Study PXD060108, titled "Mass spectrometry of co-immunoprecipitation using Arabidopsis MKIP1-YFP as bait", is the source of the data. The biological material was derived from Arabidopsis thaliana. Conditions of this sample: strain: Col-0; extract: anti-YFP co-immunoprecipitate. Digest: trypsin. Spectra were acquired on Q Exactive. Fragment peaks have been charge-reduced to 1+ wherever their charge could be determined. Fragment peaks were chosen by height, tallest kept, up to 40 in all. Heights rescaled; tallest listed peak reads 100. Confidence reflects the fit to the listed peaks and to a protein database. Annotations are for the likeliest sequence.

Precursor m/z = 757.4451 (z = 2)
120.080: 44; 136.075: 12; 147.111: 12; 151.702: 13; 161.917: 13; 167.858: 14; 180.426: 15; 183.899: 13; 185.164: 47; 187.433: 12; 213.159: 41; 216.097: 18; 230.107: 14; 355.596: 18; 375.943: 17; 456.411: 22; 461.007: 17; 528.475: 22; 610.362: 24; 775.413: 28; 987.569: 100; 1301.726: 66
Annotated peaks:
147.11: y1
775.41: y7
987.57: y9
1301.73: y12
213.16: b2
185.16: a2
216.10: int. SQ
Leading candidate: VLSQVVLEVITEGK - probable
Modified residues: none; Calculated monoisotopic mass: 1512.8763 Da; Matched intensity: 54%; Bonds covered: 4 of 13; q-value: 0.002; Observed mass: 1512.876 Da